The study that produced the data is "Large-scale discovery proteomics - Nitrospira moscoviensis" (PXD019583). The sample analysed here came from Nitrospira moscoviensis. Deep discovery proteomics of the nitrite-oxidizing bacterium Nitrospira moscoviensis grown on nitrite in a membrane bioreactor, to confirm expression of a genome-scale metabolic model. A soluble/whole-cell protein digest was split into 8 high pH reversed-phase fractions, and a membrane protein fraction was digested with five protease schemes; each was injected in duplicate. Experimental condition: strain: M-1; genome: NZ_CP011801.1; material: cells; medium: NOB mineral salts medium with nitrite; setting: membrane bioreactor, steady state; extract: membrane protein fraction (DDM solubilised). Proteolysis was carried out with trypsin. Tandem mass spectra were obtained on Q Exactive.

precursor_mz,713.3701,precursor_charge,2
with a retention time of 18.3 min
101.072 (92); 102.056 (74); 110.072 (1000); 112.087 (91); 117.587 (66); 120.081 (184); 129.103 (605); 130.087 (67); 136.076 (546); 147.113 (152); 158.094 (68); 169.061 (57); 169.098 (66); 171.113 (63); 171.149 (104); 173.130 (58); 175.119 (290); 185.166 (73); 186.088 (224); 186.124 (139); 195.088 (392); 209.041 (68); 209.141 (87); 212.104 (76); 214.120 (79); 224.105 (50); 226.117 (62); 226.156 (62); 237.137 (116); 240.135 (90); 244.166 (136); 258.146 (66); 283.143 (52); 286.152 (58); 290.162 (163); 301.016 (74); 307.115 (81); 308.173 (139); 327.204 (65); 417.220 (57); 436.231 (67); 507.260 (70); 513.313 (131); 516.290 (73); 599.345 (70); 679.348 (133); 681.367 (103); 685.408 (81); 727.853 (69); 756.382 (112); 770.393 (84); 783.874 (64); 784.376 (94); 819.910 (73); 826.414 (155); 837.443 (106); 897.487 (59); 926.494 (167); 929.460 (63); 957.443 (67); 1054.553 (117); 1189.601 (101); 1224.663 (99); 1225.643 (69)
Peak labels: 110.072 imm(H), 195.088 b2, 175.119 y1, 290.162 b3-H2O, 308.173 b3, 513.313 y5-CH4SO, 681.367 precursor-CH4SO(2+), 101.072 imm(Q), 112.087 imm(R-NH3), 158.094 y1-NH3, 436.231 b4
Candidate: HGLQAVQDLAAM(ox)R - good, 90%
Modifications: oxidation on M12
Precursor error: +4.4 ppm
Intensity explained: 31%
Bonds covered: 4 of 12
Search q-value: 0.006
Protein match: Stress-induced protein (NITMOv2_2080, A0A0K2GD28)
Residues: 133-145
Species: Nitrospira moscoviensis
Order taken from the database: H1-G2, A5-M12